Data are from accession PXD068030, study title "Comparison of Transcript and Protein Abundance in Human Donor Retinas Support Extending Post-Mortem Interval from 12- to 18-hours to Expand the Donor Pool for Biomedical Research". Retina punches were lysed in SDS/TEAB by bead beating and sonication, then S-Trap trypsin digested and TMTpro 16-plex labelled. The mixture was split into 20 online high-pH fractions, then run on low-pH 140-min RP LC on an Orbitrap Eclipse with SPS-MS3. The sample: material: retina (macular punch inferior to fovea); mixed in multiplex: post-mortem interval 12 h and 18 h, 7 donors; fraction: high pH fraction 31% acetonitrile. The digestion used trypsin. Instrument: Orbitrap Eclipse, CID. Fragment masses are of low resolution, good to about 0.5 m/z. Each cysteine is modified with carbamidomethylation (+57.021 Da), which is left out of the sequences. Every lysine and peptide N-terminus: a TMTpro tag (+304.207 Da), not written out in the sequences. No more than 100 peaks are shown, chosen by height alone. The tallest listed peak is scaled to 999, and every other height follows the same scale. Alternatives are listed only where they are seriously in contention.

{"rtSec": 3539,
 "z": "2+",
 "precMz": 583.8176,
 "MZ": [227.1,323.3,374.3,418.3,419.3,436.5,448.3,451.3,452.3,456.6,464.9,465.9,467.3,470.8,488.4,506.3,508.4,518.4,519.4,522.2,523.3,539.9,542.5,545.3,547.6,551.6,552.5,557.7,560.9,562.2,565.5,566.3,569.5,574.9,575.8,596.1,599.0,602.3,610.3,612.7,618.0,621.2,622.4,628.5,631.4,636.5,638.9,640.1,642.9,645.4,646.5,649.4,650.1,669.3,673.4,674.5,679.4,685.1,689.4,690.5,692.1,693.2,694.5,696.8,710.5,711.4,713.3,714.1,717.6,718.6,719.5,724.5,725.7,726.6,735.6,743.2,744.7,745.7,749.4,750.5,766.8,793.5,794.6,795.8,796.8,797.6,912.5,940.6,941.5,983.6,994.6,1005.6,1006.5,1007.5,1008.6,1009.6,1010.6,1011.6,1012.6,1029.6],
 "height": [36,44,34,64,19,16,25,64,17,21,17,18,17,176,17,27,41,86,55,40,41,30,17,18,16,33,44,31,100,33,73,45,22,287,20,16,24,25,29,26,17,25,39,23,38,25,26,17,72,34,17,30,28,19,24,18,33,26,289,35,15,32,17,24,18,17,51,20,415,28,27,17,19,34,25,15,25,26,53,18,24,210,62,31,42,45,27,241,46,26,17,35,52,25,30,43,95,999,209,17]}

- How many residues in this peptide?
  The peptide has 8 residues.

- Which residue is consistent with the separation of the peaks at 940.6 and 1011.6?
  Observed difference: 71.0. Matching residue: alanine (A). Residue mass: 71.0.

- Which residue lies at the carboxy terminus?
  H = histidine.

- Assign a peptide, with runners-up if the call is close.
  LFGGNFAH 99%

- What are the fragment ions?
  227.1 is y2; 374.3 is y3; 602.3 is y6; 749.4 is y7; 418.3 is b1; 565.5 is b2; 622.4 is b3; 679.4 is b4; 793.5 is b5; 940.6 is b6; 1011.6 is b7; 574.9 is prec-H2O²⁺; 419.3 is b1 isotope; 750.5 is y7 isotope; 794.6 is b5 isotope; 941.5 is b6 isotope; 1012.6 is b7 isotope